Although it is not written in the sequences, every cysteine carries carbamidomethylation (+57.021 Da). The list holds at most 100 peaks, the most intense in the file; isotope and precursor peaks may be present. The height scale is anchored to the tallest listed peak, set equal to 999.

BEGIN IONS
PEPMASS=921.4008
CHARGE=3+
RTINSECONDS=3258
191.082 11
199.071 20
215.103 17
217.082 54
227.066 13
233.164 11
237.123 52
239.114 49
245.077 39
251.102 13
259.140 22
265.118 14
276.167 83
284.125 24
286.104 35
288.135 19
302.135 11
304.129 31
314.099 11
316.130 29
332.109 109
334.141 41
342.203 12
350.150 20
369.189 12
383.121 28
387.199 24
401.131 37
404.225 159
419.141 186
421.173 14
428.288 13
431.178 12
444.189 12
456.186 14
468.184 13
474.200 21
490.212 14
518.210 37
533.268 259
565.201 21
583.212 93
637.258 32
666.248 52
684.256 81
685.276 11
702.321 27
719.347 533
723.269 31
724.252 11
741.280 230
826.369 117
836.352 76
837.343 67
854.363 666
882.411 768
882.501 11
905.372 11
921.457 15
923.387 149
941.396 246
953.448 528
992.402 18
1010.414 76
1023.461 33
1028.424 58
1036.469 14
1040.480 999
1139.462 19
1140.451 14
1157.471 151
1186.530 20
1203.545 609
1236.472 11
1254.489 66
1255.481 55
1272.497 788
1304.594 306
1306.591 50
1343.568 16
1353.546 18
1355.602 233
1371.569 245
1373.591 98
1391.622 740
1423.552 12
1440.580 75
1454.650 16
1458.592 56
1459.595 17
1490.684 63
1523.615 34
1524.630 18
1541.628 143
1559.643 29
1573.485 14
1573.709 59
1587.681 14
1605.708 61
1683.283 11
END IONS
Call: HTDNDTGLSSEDVSTYSAYWEQTR (99%)
Molecular formula: C116H168N32O47; Mass error: +2.4 ppm; Matched intensity: 90%; Cleavages seen: 20 of 23; Observed mass: 2761.181 Da; Residues whose order the peaks leave open: H1-T2, D3-N4, T23-R24
Fragment annotation: 276.167 -> y(2); 404.225 -> y(3); 533.268 -> y(4); 719.347 -> y(5); 882.411 -> y(6); 953.448 -> y(7); 1040.480 -> y(8); 1203.545 -> y(9); 1304.594 -> y(10); 1391.622 -> y(11); 1490.684 -> y(12); 1605.708 -> y(13); 239.114 -> b(2); 468.184 -> b(4); 583.212 -> b(5); 684.256 -> b(6); 741.280 -> b(7); 854.363 -> b(8); 941.396 -> b(9); 1028.424 -> b(10); 1157.471 -> b(11); 1272.497 -> b(12); 1371.569 -> b(13); 1458.592 -> b(14); 1559.643 -> b(15); 905.372 -> b(17)^2; 259.140 -> y(2)-NH3; 387.199 -> y(3)-NH3; 702.321 -> y(5)-NH3; 1023.461 -> y(8)-NH3; 565.201 -> b(5)-H2O; 666.248 -> b(6)-H2O; 723.269 -> b(7)-H2O; 724.252 -> b(7)-NH3; 836.352 -> b(8)-H2O; 837.343 -> b(8)-NH3; 923.387 -> b(9)-H2O; 1010.414 -> b(10)-H2O; 1139.462 -> b(11)-H2O; 1140.451 -> b(11)-NH3; 1254.489 -> b(12)-H2O; 1353.546 -> b(13)-H2O; 1440.580 -> b(14)-H2O; 1541.628 -> b(15)-H2O; 826.369 -> a(8); 1343.568 -> a(13); 199.071 -> int(TD-H2O); 215.103 -> int(DV); 217.082 -> int(TD); 227.066 -> int(ED-H2O); 237.123 -> int(TY-CO); 245.077 -> int(ED); 251.102 -> int(YS); 265.118 -> int(TY); 284.125 -> int(DVS-H2O); 288.135 -> int(WE-CO); 302.135 -> int(DVS); 314.099 -> int(SED-H2O); 316.130 -> int(WE); 332.109 -> int(SED); 350.150 -> int(YW); 419.141 -> int(SSED); 431.178 -> int(SEDV); 444.189 -> int(WEQ); 1459.595 -> b(14) 13C

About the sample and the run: Sample origin: Schistosoma mansoni. Peptides were produced with trypsin as the protease.